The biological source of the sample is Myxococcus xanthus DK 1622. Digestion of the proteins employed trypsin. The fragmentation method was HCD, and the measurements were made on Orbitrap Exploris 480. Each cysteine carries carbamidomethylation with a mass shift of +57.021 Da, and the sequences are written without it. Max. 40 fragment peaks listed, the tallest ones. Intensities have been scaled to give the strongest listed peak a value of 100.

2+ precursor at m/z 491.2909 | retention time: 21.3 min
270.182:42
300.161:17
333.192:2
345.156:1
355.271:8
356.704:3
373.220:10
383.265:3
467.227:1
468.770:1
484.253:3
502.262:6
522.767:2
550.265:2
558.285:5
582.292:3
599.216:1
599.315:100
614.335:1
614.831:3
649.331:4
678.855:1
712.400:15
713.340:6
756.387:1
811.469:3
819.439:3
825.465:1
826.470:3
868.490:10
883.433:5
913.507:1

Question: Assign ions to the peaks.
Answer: 270.182 [b3] | 300.161 [y5^2] | 355.271 [a4] | 356.704 [y6^2] | 373.220 [y3] | 383.265 [b4] | 484.253 [y4-H2O] | 502.262 [y4] | 582.292 [y5-NH3] | 599.315 [y5] | 712.400 [y6] | 811.469 [y7] | 868.490 [y8]

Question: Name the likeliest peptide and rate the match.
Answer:
#1 LGVIPETRP 0.99

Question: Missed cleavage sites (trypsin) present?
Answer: No.

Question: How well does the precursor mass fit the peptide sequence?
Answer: The computed m/z is 491.2900; the error is therefore +1.8 ppm.

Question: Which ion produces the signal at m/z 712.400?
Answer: m/z 712.400 is identified as y6, representing the last 6 residues (IPETRP), charge 1+.